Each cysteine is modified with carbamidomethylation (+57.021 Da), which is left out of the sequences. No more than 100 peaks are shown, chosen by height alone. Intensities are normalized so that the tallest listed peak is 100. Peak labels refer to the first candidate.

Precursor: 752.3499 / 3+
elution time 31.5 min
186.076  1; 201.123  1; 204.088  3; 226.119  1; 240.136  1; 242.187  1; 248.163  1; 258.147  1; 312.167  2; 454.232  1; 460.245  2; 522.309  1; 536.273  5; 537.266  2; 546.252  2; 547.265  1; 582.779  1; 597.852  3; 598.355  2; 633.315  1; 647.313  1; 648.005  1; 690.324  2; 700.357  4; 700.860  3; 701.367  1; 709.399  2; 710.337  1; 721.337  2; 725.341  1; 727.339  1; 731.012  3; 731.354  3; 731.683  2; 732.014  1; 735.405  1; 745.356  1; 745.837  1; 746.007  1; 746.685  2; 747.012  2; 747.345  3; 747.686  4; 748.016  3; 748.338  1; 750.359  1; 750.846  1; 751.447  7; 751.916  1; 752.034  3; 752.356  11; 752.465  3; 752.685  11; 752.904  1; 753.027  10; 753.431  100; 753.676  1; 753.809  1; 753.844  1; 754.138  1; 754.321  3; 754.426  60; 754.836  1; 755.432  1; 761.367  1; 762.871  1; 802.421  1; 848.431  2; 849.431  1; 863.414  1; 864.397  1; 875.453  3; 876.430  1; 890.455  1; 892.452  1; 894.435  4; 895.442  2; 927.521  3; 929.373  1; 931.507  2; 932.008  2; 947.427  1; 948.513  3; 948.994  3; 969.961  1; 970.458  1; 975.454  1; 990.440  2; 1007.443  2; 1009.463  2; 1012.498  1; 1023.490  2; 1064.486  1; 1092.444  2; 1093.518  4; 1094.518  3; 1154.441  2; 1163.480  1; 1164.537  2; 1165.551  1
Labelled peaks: 536.273 [y4] | 454.232 [y7++] | 1093.518 [y9] | 547.265 [y9++] | 1164.537 [y10] | 582.779 [y10++] | 633.315 [y11++] | 690.324 [y12++] | 1007.443 [y17++] | 242.187 [b2] | 761.367 [b6] | 990.440 [b8] | 546.252 [b9++] | 258.147 [y2-H2O] | 647.313 [y5-NH3] | 746.685 [precursor-NH3+++] | 1094.518 [y9 M+1]
Proposed peptide: KLGEM[Oxidation]WN[Deamidated]NTAADDKQPYEK
Confidence: weak
Close rivals: KLGEM[Oxidation]WNN[Deamidated]TAADDKQPYEK (weak)
Source protein: High mobility group protein B1 (HMGB1, P09429); Position in protein: 128-146; Taxon: Homo sapiens; Precursor neutral mass: 2254.028 Da

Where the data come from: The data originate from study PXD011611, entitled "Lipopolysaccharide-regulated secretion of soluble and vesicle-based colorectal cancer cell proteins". Sample from Homo sapiens. Sample details: health: colorectal cancer. Proteolysis was carried out with trypsin. Fragmentation by HCD; spectra measured on Q Exactive.